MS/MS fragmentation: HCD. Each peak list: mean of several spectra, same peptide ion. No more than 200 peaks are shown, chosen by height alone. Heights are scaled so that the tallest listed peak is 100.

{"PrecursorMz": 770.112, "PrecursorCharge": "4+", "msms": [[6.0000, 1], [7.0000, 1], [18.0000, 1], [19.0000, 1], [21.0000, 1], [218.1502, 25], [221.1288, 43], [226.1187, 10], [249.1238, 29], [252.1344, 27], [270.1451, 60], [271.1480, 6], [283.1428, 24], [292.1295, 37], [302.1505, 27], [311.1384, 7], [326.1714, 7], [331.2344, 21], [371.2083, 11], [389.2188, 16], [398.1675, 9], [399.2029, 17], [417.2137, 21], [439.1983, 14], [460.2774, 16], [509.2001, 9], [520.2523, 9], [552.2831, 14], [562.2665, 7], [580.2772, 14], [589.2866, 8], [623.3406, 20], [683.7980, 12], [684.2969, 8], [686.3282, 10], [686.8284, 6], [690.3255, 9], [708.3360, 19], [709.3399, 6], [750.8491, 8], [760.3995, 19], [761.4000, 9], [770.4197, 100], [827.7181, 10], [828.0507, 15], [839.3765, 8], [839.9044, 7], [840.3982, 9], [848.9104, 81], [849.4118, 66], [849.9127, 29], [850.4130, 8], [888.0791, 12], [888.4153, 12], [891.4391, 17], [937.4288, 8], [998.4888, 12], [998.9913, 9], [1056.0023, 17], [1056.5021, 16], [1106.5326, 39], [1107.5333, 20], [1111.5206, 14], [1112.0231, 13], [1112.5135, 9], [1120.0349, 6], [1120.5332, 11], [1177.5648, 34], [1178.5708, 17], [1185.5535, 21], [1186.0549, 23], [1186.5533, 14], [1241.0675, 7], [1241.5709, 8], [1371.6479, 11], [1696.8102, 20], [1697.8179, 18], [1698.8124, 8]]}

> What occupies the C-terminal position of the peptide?
Lysine, K.

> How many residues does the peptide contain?
27 residues in total.

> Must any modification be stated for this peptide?
No, none to report.

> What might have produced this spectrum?
PATFYQMQDNGKPVEGHASQMHYELAK (very strong, 99%)

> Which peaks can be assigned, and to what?
y2 at 218.1502, y3 at 331.2344, y4 at 460.2774, y5 at 623.3406, y6 at 760.3995, y7 at 891.4391, y9 at 1106.5326, y10 at 1177.5648, y10^2+ at 589.2866, y12 at 1371.6479, y12^2+ at 686.3282, y13^2+ at 750.8491, y15 at 1696.8102, y15^2+ at 848.9104, y18^2+ at 998.4888, y19^2+ at 1056.0023, y20^2+ at 1120.0349, y21^2+ at 1185.5535, b3 at 270.1451, b4 at 417.2137, b5 at 580.2772, b6 at 708.3360, b7 at 839.3765, y15-H2O^2+ at 839.9044, y15-NH3^2+ at 840.3982, y20-NH3^2+ at 1111.5206, y22-NH3^2+ at 1241.0675, b3-H2O at 252.1344, b4-H2O at 399.2029, b5-H2O at 562.2665, b6-H2O at 690.3255, a4 at 389.2188, a5 at 552.2831, internal TF-CO at 221.1288, internal TF at 249.1238, internal FY-CO at 283.1428, internal YQ at 292.1295, internal FY at 311.1384, internal PVE at 326.1714, internal FYQ at 439.1983, internal PVEGH at 520.2523, b3 isotope at 271.1480, y12^2+ isotope at 686.8284, b6 isotope at 709.3399, y6 isotope at 761.4000, y15^2+ isotope at 849.4118, y15^2+ 2nd isotope at 849.9127, y15^2+ 3rd isotope at 850.4130, y18^2+ isotope at 998.9913, y19^2+ isotope at 1056.5021, y9 isotope at 1107.5333, y20-NH3^2+ isotope at 1112.0231, y20-NH3^2+ 2nd isotope at 1112.5135, y20^2+ isotope at 1120.5332, y10 isotope at 1178.5708, y21^2+ isotope at 1186.0549, y21^2+ 2nd isotope at 1186.5533, y22-NH3^2+ isotope at 1241.5709, y15 isotope at 1697.8179, y15 2nd isotope at 1698.8124

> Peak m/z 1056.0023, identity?
The signal at m/z 1056.0023 is annotated y19^2+: the last 19 residues (DNGKPVEGHASQMHYELAK), charge 2+.

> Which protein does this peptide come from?
Lipopolysaccharide export system protein LptA (lptA, P0ADV1), residues 92 to 118.

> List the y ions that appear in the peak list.
y2, y3, y4, y5, y6, y7, y9, y10, y12, y13, y15, y18, y19, y20 and y21.